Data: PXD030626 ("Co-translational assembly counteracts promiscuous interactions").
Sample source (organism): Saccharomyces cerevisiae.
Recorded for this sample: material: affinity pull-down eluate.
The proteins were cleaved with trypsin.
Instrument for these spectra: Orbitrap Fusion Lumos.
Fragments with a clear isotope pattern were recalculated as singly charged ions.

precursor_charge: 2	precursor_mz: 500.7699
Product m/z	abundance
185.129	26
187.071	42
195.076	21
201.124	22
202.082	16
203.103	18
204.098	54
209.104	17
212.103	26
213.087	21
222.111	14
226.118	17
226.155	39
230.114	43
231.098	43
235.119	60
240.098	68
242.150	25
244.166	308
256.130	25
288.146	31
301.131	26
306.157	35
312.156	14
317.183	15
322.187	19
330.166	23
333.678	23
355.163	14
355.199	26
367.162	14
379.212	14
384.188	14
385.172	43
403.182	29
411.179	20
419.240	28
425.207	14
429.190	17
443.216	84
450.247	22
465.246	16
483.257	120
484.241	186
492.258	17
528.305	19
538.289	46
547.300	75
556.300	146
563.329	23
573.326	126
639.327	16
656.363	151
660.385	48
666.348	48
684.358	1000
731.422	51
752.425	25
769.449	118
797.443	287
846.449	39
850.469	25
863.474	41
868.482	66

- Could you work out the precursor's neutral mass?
  999.525 Da, i.e. (m/z − 1.00728) × 2.

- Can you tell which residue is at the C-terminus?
  Asparagine (N).

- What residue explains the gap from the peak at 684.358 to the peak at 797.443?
  The observed gap, 113.085, agrees with the residue mass of leucine or isoleucine (L/I), 113.084.

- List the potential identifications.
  {"HPAHLQLAN": "very strong, 99%"}

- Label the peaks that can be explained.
  204.098 y(2), 317.183 y(3), 863.474 y(8), 235.119 b(2), 306.157 b(3), 443.216 b(4), 222.111 b(4)++, 556.300 b(5), 684.358 b(6), 797.443 b(7), 868.482 b(8), 187.071 y(2)-NH3, 846.449 y(8)-NH3, 288.146 b(3)-H2O, 425.207 b(4)-H2O, 538.289 b(5)-H2O, 666.348 b(6)-H2O, 333.678 b(6)-H2O++, 850.469 b(8)-H2O, 528.305 a(5), 656.363 a(6), 769.449 a(7), 492.258 parent-NH3++, 185.129 internal LA, 209.104 internal AH, 242.150 internal LQ, 322.187 internal AHL, 379.212 internal HLQ, 419.240 internal PAHL, 450.247 internal AHLQ, 547.300 internal PAHLQ, 660.385 internal PAHLQL

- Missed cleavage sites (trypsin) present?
  No, none.

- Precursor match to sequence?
  The computed m/z is 500.7698; the error is therefore +0.2 ppm.

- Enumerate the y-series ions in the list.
  y2, y3 and y8.

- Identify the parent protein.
  Methionine--tRNA ligase, cytoplasmic (MES1, P00958), residues 13 to 21.